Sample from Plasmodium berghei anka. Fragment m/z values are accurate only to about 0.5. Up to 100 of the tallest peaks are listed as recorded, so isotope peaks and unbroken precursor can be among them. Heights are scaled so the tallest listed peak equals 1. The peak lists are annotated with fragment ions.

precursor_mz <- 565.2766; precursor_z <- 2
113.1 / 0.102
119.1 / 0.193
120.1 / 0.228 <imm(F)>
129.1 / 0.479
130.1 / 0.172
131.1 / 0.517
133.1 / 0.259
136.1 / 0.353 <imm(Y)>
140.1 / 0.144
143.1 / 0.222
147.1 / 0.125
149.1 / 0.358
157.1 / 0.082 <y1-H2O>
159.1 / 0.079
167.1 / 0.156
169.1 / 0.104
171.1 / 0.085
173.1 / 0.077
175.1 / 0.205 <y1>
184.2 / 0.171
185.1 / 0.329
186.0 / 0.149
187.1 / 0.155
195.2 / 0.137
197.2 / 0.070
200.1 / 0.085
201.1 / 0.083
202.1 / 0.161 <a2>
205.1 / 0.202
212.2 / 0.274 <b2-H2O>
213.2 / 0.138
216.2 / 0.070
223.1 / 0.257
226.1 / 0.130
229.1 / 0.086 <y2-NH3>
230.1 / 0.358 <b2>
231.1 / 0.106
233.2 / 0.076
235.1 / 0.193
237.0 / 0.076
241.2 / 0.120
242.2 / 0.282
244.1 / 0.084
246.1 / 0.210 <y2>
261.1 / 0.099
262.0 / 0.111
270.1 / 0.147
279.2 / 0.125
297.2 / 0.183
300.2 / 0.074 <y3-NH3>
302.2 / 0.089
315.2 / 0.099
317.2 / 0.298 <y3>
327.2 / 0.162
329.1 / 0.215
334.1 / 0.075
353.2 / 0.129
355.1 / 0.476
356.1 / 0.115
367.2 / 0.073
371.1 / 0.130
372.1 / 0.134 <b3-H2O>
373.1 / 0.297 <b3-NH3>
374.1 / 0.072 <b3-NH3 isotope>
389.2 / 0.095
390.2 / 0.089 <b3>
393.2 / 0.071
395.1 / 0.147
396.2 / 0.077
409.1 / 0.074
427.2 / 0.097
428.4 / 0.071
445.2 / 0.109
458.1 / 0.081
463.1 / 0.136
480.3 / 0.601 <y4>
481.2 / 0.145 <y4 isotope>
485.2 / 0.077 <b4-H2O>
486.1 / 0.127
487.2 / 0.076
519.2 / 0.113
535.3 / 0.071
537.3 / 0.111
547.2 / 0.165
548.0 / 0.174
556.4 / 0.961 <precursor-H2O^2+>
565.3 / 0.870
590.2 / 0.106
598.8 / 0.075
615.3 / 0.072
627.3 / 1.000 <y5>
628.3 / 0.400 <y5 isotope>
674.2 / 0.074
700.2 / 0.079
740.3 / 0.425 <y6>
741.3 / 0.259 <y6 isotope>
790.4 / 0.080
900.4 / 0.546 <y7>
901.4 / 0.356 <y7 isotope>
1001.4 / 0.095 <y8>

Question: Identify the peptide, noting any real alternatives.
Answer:
1) QTC[Carbamidomethyl]LFYAAR, probability 0.99

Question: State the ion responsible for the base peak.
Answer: The identity of the m/z 627.3 peak is y5: the last 5 residues (FYAAR), charge 1+.

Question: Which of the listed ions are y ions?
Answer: y1, y2, y3, y4, y5, y6, y7 and y8.

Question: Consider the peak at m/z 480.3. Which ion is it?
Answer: m/z 480.3 is assigned as y4, that is, the last 4 residues (YAAR), charge 1+.